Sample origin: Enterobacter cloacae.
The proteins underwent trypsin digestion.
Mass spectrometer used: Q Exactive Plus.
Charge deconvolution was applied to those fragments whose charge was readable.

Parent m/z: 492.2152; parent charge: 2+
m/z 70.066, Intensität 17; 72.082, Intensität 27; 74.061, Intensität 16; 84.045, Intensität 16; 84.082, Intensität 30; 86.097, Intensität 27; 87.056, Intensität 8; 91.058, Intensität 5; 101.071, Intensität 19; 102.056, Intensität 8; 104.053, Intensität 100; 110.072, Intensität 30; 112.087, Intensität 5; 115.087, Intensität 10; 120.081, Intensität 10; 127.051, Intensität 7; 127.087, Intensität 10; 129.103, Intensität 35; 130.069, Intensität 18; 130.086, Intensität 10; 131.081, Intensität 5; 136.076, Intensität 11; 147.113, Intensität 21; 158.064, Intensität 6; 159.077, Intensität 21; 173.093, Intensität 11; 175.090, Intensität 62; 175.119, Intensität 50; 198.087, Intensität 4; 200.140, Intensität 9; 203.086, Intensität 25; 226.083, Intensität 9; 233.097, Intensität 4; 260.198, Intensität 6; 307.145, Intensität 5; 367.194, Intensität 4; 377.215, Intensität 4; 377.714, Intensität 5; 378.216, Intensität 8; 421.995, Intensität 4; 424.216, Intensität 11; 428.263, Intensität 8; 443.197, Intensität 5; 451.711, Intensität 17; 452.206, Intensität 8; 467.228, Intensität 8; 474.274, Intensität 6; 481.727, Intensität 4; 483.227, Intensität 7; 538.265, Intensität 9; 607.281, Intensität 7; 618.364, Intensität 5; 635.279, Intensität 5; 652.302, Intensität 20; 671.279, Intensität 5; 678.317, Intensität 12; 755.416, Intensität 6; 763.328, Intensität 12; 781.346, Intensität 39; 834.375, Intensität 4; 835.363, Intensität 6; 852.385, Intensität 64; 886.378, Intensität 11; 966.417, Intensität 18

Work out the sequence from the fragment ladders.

The neutral mass calculated from the precursor m/z 492.2152 and charge 2+ is 982.416 Da.

Here is the y series, read from the C-terminus and starting from water plus a proton (19.018):
y1 147.113: +128.095 = K
y3 367.194: +220.081 = a gap that may be G + Y (this step gives no order)
y4 424.216: +57.022 = G
y5 538.265: +114.049 = N
y6 652.302: +114.037 = N
y7 781.346: +129.044 = E
y8 852.385: +71.039 = A
Remainder from the last y ion to MH+: 131.04 = M

Result: MAENNG<gap 220.081>K, incomplete where a mass is shown.

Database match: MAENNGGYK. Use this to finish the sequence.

Gap 220.081 -> GY (220.085)
The peptide's calculated mass is 982.418 Da.

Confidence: 99%
Fragment ions:
84.05  Imm-E-H2O
84.08  Imm-K-NH3
87.06  Imm-N
102.06  Imm-E
104.05  Imm-M
129.10  y1-H2O
130.09  y1-NH3
136.08  Imm-Y
147.11  y1
175.09  a2
203.09  b2
367.19  y3
424.22  y4
538.27  y5
635.28  y6-NH3
652.30  y6
763.33  y7-H2O
781.35  y7
834.38  y8-H2O
835.36  y8-NH3
852.39  y8